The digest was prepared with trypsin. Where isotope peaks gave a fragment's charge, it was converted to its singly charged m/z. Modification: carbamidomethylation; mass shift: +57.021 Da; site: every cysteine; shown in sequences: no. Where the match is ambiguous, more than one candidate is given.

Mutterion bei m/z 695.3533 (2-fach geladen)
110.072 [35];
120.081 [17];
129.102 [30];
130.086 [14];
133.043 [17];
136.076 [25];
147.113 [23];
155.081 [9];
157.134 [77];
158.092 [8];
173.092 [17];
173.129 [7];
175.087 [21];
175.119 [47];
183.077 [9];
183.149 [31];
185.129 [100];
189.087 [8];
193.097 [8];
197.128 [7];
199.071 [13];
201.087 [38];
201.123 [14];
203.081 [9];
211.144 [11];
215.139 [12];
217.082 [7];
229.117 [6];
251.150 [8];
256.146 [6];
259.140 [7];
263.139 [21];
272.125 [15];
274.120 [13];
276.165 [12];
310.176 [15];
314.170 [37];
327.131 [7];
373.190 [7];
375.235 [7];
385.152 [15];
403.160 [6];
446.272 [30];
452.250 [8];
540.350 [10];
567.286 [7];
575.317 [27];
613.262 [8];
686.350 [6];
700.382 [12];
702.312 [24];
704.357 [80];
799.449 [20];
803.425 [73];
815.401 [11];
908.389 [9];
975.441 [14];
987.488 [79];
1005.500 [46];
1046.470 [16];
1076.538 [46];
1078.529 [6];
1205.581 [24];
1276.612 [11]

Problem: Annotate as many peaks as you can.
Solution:
157.134	a2
158.092	y1-NH3
173.092	int(AE-CO)
173.129	int(VT-CO)
175.119	y1
183.077	int(AE-H2O)
185.129	b2
201.087	int(AE)
201.123	int(VT)
229.117	int(VE)
259.140	y2-NH3
272.125	int(AEA)
274.120	int(AW[Oxidation])
276.165	y2
314.170	b3
373.190	int(AW[Oxidation]V)
375.235	y3
385.152	int(EAW[Oxidation]-H2O)
403.160	int(EAW[Oxidation])
446.272	y4
575.317	y5
686.350	b6
704.357	y6
803.425	y7
987.488	y8-H2O
1005.500	y8
1076.538	y9
1205.581	y10
1276.612	y11

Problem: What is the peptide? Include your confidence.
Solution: LAEAW[Oxidation]VEEAVTR, 0.90

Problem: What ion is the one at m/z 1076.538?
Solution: m/z 1076.538 is assigned as y9, that is, the last 9 residues (AWVEEAVTR), charge 1+.

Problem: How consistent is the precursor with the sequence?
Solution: Calculated m/z 695.3541 implies an error of -1.1 ppm.

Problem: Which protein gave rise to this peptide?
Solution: Very long-chain specific acyl-CoA dehydrogenase, mitochondrial (LOC118278275, A0A9R0DHH9, Spodoptera frugiperda), residues 575 to 586; number of other genes with the same peptide: 1.

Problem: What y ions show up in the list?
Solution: y1, y2, y3, y4, y5, y6, y7, y8, y9, y10 and y11.